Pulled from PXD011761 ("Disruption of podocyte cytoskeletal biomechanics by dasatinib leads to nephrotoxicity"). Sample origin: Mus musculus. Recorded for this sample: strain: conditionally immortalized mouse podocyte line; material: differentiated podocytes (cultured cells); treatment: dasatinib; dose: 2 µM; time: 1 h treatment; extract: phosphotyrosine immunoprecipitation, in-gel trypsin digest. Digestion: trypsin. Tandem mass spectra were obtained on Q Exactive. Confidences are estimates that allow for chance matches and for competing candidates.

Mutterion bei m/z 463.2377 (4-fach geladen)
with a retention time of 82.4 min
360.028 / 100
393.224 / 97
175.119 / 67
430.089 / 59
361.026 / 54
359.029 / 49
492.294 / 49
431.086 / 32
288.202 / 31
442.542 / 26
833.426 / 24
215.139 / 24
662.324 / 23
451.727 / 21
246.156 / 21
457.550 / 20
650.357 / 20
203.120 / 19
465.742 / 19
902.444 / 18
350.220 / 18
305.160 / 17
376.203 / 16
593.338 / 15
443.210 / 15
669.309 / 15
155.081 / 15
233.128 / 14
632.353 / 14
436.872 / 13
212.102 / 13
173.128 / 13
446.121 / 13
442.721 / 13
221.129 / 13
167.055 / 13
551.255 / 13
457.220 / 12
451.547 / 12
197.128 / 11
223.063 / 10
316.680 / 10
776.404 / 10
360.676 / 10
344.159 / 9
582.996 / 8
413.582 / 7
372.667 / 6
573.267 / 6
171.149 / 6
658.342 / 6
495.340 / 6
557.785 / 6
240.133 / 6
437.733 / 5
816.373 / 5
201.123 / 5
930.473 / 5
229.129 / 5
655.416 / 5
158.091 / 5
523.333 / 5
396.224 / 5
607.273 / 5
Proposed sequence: KQHPYTFPGGSGTVFAR
Confidence: 90%
Next best: -
Modifications: none
Calculated mass: 1848.9271 Da
Precursor error: -2.9 ppm
Source protein: Polypeptide N-acetylgalactosaminyltransferase 2 (Galnt2, Q6PB93)
Annotation:
mz,ion
158.091,y1-NH3
175.119,y1
212.102,internal-PGG
229.129,y2-NH3
240.133,b2-NH3
246.156,y2
316.680,y6-H2O 2+
376.203,b3-H2O
393.224,y3
442.721,b7-H2O 2+
443.210,b7-NH3 2+
451.727,b7 2+
465.742,y10-H2O 2+
492.294,y4
593.338,y5
632.353,y6-H2O
650.357,y6
776.404,y8-H2O
833.426,y9-H2O
902.444,b7
930.473,y10-H2O